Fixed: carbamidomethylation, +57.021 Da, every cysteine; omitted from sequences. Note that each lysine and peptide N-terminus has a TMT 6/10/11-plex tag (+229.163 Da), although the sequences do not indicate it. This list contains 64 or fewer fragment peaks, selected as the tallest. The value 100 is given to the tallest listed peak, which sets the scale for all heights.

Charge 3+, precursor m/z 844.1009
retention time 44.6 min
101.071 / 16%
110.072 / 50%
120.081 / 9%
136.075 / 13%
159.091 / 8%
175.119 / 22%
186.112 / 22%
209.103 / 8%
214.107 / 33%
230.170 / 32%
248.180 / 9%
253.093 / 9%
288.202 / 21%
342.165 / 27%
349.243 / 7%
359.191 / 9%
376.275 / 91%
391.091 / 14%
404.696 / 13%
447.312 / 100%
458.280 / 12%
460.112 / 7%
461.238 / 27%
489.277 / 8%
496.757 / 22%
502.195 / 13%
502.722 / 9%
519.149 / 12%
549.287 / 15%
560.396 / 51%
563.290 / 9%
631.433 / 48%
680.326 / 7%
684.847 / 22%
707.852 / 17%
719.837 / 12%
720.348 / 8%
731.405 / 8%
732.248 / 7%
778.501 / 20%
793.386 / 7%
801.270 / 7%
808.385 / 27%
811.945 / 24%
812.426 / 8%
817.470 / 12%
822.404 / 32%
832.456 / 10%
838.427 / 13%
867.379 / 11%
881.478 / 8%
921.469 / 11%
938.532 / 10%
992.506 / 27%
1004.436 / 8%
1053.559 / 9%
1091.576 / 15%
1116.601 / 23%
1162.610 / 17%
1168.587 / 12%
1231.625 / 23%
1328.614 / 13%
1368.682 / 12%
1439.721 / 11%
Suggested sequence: FGDMQLAVAHN[Deamidated]GNLTNTVELR
Confidence: very strong, 99%
Formula: C106[13C]4H177N30[15N]O35S
Calculated mass: 2529.2849 Da
Mass error: -1.6 ppm
Protein match: Amidophosphoribosyltransferase (purF, A0A6P1ZEC1)
Location: 97-117
Organism: Oceanidesulfovibrio marinus
Residues whose order the peaks leave open: F1-D3, G12-N13, N16-E19
Fragment assignments:
175.119 → y1
288.202 → y2
731.405 → y6
832.456 → y7
1116.601 → y10
1231.625 → y11
1368.682 → y12
684.847 → y12++
1439.721 → y13
549.287 → b3
680.326 → b4
808.385 → b5
921.469 → b6
992.506 → b7
1091.576 → b8
1162.610 → b9
707.852 → b11++
793.386 → b13++
349.243 → a1
838.427 → p-NH3+++
101.071 → immonium Q
110.072 → immonium H
120.081 → immonium F
230.170 → intact tag

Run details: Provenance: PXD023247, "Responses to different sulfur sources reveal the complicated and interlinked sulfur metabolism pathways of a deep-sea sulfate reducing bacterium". The sample under study is from Oceanidesulfovibrio marinus. Sample conditions: run type: fraction series; strain: CS1; material: cells. The peptides come from proteins digested with trypsin. Setup: Q Exactive Plus, HCD.